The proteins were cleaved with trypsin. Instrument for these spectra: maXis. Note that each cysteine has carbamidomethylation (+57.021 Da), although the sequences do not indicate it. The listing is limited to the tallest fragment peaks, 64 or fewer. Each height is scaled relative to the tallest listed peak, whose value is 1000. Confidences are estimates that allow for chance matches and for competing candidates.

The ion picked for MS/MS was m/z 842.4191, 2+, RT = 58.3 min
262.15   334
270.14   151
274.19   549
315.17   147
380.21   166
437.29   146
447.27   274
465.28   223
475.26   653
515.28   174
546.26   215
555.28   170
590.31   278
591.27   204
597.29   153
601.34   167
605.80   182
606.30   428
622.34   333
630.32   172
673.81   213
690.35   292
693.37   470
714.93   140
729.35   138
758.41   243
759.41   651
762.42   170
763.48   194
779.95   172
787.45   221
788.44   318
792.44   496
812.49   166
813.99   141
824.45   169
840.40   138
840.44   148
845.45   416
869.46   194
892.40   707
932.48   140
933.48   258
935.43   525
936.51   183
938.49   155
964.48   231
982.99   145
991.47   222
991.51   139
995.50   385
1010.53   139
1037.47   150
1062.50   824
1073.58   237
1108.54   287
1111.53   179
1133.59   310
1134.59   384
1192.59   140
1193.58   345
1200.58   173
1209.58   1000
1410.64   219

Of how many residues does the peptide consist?
15 residues in total.

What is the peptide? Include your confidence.
1. [Gln->pyro-Glu]-QLLHFAVSDVSDDVR | high

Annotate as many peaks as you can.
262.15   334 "n/a"
270.14   151 "n/a"
274.19   549 "y2"
315.17   147 "n/a"
380.21   166 "n/a"
437.29   146 "n/a"
447.27   274 "a4"
465.28   223 "n/a"
475.26   653 "b4"
515.28   174 "n/a"
546.26   215 "n/a"
555.28   170 "n/a"
590.31   278 "n/a"
591.27   204 "y5"
597.29   153 "n/a"
601.34   167 "n/a"
605.80   182 "n/a"
606.30   428 "n/a"
622.34   333 "b5"
630.32   172 "n/a"
673.81   213 "y12²⁺"
690.35   292 "y6"
693.37   470 "b6"
714.93   140 "n/a"
729.35   138 "n/a"
758.41   243 "n/a"
759.41   651 "n/a"
762.42   170 "n/a"
763.48   194 "n/a"
779.95   172 "n/a"
787.45   221 "n/a"
788.44   318 "n/a"
792.44   496 "b7"
812.49   166 "n/a"
813.99   141 "n/a"
824.45   169 "n/a"
840.40   138 "n/a"
840.44   148 "n/a"
845.45   416 "n/a"
869.46   194 "n/a"
892.40   707 "y8"
932.48   140 "n/a"
933.48   258 "n/a"
935.43   525 "n/a"
936.51   183 "n/a"
938.49   155 "n/a"
964.48   231 "n/a"
982.99   145 "n/a"
991.47   222 "y9"
991.51   139 "n/a"
995.50   385 "n/a"
1010.53   139 "n/a"
1037.47   150 "n/a"
1062.50   824 "y10"
1073.58   237 "n/a"
1108.54   287 "n/a"
1111.53   179 "n/a"
1133.59   310 "n/a"
1134.59   384 "n/a"
1192.59   140 "n/a"
1193.58   345 "n/a"
1200.58   173 "n/a"
1209.58   1000 "y11"
1410.64   219 "b13"

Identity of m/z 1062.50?
m/z 1062.50 = y10; the last 10 residues (AVSDVSDDVR), charge 1+.

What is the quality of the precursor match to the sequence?
theoretical_mz=842.4205; error=-1.6 ppm.